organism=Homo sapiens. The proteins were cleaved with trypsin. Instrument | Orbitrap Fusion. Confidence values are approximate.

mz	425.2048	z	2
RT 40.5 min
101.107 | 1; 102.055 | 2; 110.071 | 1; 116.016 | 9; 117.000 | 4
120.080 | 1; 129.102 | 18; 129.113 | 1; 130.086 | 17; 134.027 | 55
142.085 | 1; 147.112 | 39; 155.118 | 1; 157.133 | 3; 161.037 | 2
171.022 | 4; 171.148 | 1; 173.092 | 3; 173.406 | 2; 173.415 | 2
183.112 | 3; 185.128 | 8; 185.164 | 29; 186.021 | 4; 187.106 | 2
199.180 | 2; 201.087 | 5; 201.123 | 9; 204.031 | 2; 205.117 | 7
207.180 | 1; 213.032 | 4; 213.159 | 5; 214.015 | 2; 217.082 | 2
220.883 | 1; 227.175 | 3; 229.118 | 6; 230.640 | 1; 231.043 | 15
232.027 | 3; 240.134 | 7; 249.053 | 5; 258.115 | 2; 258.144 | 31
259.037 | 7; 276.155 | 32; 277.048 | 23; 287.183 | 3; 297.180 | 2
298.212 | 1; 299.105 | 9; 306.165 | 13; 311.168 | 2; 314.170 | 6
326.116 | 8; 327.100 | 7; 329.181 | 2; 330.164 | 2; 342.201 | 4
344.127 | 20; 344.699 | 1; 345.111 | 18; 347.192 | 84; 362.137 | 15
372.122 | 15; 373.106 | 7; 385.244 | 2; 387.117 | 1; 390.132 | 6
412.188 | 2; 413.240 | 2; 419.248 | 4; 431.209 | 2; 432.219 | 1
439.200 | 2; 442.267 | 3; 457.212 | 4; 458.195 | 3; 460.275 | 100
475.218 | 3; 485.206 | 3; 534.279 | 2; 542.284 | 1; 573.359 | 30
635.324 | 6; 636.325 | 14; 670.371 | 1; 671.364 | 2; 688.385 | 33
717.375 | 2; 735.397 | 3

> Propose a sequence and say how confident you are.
{"C(+58.01)N(+0.98)LLAEK": "99%"}

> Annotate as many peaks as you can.
imm. K 101.107, imm. E 102.055, y1-H2O 129.102, y1-NH3 130.086, a1 134.027, y1 147.112, int(LA-CO) 157.133, int(AE-CO) 173.092, int(LA) 185.128, int(LL-CO) 199.180, int(AE) 201.087, int(N(+0.98)L-CO) 201.123, int(LL) 227.175, int(N(+0.98)L) 229.118, y4++ 230.640, a2 249.053, y2-H2O 258.144, b2-H2O 259.037, y2 276.155, b2 277.048, y5++ 287.183, int(LLA) 298.212, int(LAE) 314.170, y3-H2O 329.181, y3-NH3 330.164, int(N(+0.98)LL) 342.201, y6++ 344.699, y3 347.192, a3 362.137, b3-H2O 372.122, b3-NH3 373.106, b3 390.132, int(N(+0.98)LLA) 413.240, y4-H2O 442.267, y4 460.275, b4-H2O 485.206, y5 573.359, y6-H2O 670.371, y6-NH3 671.364, y6 688.385

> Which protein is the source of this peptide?
Alpha-2-HS-glycoprotein (AHSG, P02765), residues 219 to 225; number of other genes with the same peptide: 1.